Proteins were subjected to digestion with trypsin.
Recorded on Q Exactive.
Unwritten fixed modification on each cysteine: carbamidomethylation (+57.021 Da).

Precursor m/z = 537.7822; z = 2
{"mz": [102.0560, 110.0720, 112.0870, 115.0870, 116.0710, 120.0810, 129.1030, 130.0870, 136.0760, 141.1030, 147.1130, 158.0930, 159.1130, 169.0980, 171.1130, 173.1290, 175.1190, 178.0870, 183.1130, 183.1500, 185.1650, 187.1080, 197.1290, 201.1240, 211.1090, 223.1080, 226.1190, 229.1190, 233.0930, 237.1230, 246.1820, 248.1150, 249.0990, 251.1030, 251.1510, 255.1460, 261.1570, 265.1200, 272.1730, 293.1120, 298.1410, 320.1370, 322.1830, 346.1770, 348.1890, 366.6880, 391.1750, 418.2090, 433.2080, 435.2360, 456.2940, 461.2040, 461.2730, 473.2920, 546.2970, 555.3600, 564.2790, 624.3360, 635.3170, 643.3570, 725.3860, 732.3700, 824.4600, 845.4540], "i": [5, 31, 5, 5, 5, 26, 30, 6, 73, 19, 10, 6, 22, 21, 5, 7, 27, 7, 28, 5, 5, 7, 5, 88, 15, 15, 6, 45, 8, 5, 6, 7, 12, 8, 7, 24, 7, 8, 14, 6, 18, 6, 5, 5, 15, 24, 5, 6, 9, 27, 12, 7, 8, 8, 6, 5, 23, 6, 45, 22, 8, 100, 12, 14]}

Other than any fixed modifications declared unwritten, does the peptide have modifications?
No modifications to list.

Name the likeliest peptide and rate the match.
YSVTYLSNK
Confidence: high

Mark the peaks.
129.10: y_1-H2O+, 130.09: y_1-NH3+, 136.08: imm(Y), 147.11: y_1+, 223.11: a_2+, 233.09: b_2-H2O+, 251.10: b_2+, 261.16: y_2+, 348.19: y_3+, 433.21: b_4-H2O+, 461.27: y_4+, 624.34: y_5+, 725.39: y_6+, 824.46: y_7+
Probably mixed in: EVLPAEYPR (2+, m/z 537.28): 175.12: y_1+, 229.12: b_2+, 272.17: y_2+, 435.24: y_3+, 564.28: y_4+, 635.32: y_5+, 732.37: y_6+, 845.45: y_7+